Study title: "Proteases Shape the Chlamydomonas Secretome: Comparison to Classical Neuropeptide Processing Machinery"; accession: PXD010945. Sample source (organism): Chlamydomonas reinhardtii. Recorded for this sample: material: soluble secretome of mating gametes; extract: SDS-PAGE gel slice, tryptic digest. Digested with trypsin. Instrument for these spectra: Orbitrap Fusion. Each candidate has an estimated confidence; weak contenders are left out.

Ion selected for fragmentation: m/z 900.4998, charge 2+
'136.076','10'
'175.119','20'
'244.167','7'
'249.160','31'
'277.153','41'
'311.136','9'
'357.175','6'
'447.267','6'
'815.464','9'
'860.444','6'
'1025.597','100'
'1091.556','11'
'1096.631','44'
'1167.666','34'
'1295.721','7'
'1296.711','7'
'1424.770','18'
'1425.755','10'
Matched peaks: {"175.119": "y1 +R", "815.464": "y7", "1025.597": "y9 +PL", "1096.631": "y10 +A", "1167.666": "y11 +A", "1295.721": "y12 +Q", "1424.770": "y13 +E", "277.153": "b2 +YL", "249.160": "a2", "357.175": "internal-VEQ", "136.076": "imm Y"}
Interpretation: YLVEQAAPLGLEIIDR (99%)
Modified residues: none
Molecular formula: C82H134N20O25
Calculated mass: 1798.9829 Da
Precursor mass error: +1.2 ppm
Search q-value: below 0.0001
Taxon: Chlamydomonas reinhardtii